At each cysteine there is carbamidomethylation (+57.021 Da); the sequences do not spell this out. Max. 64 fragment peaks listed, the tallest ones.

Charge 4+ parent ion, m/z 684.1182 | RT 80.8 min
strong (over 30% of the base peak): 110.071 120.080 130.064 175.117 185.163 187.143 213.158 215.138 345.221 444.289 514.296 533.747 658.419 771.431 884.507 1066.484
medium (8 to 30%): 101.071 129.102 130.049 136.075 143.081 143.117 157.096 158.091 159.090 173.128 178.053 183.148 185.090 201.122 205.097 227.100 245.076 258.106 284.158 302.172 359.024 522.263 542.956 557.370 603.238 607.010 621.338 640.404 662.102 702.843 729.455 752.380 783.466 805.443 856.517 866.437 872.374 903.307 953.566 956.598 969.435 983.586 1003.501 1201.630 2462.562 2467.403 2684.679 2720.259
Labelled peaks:
175.117  y1 +R
345.221  y3 +VA
444.289  y4 +V
557.370  y5 +L
658.419  y6 +T
729.455  y7 +A
143.081  b2 +AA
522.263  b5 +ELH
805.443  b8 +VAL
158.091  y1-NH3
640.404  y6-H2O
258.106  int AAD
110.071  imm. H
159.090  imm. W
Candidate: AAELHVALVAADREVWSGEATLVVAR (highly likely, 90%)
Mods: none
Molecular formula: C121H197N35O37
Protein: ATP synthase epsilon chain (atpC, P0A2Z6)
Neutral mass: 2732.444 Da

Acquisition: This sample is of Streptomyces coelicolor A3(2) origin. The sample: strain: A3(2); material: 70S ribosome fraction; genotype: wild type; treatment: untreated. Protease: trypsin. Spectra were acquired by HCD fragmentation; the instrument was Q Exactive.